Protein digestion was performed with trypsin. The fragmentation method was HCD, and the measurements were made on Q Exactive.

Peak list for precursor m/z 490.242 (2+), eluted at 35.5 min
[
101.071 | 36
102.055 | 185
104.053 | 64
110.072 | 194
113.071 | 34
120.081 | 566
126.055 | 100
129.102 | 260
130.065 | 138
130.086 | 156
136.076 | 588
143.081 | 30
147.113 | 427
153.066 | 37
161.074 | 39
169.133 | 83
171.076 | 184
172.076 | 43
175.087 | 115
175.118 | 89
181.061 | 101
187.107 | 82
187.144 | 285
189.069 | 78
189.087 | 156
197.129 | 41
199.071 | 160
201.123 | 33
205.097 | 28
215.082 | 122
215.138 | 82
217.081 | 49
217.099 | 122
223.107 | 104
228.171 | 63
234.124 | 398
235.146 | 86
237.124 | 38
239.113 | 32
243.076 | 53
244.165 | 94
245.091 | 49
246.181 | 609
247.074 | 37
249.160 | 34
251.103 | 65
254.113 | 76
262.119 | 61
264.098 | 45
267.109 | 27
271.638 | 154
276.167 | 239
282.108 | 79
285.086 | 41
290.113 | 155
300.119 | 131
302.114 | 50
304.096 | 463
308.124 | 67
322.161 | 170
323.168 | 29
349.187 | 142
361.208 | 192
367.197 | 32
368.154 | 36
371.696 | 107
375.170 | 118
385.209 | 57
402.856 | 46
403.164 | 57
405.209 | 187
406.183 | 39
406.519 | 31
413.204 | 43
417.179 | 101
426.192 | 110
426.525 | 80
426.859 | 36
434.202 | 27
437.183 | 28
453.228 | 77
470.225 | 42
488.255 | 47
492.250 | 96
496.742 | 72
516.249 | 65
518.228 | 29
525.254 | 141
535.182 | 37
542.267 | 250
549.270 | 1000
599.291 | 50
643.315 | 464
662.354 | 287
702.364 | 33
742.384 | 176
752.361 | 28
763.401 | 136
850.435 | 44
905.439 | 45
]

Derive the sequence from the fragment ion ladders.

Taking the precursor at m/z 490.242 with its charge of 2+, we get a neutral mass of 978.469 Da.

y ladder from the C-terminus, baseline water + proton = 19.018:
y1 147.113: +128.095 = K
y2 246.181: +99.068 = V
y3 361.208: +115.027 = D
y4 492.250: +131.042 = M
y5 549.270: +57.020 = G
y6 662.354: +113.084 = L/I
y7 763.401: +101.047 = T
y8 850.435: +87.034 = S
Remainder from the last y ion to MH+: 129.04 = E

The matching sequence is ESTLGMDVK, which has a calculated mass of 978.469 Da. Telling L from I takes more than these masses.

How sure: 99%
Fragment matches: 102.055 is a1 | 104.053 is M immonium | 129.102 is y1-H2O | 130.086 is y1-NH3 | 147.113 is y1 | 189.087 is a2 | 199.071 is b2-H2O | 217.081 is b2 | 228.171 is y2-H2O | 246.181 is y2 | 300.119 is b3-H2O | 304.096 is internal GMD | 323.168 is y6-NH3++ | 361.208 is y3 | 403.164 is internal GMDV | 413.204 is b4-H2O | 417.179 is internal LGMD | 470.225 is b5-H2O | 492.250 is y4 | 549.270 is y5 | 662.354 is y6 | 763.401 is y7 | 850.435 is y8